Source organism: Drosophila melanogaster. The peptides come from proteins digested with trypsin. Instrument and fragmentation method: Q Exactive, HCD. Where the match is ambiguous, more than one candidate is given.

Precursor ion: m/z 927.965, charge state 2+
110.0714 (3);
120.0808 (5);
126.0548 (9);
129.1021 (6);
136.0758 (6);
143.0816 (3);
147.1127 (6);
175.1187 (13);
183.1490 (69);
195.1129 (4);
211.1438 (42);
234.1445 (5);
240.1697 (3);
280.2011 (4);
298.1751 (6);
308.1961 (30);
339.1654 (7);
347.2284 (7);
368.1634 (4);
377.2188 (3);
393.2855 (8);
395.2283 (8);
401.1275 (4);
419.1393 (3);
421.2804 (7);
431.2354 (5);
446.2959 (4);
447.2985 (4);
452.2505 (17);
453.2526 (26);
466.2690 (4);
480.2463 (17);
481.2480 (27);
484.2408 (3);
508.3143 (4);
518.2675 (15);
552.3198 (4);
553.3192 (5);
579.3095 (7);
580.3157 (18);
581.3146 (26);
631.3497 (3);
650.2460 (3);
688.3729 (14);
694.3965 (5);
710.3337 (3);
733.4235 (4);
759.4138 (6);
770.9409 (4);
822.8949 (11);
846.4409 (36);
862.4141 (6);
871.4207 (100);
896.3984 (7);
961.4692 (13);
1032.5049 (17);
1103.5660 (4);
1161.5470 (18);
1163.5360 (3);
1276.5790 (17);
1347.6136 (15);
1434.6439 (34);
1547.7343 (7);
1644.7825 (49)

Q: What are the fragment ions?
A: [(871.4207, "y18++"), (183.1490, "a2"), (1644.7825, "y17"), (211.1438, "b2"), (846.4409, "y9"), (1434.6439, "y15"), (308.1961, "b3"), (1161.5470, "y12"), (1276.5790, "y13"), (1032.5049, "y11"), (1347.6136, "y14"), (518.2675, "y5"), (688.3729, "y7"), (175.1187, "y1"), (961.4692, "y10"), (822.8949, "y17++"), (395.2283, "internal PPIS"), (393.2855, "a4"), (421.2804, "b4"), (1547.7343, "y16"), (862.4141, "y18-H2O++"), (759.4138, "y8"), (298.1751, "internal PIS"), (431.2354, "y4"), (280.2011, "a3"), (466.2690, "internal PPISA"), (508.3143, "b5"), (195.1129, "internal PP"), (631.3497, "y6"), (484.2408, "internal PISAD")]

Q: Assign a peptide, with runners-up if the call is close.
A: {"LPPISADEADSAGISGAQR": 0.99}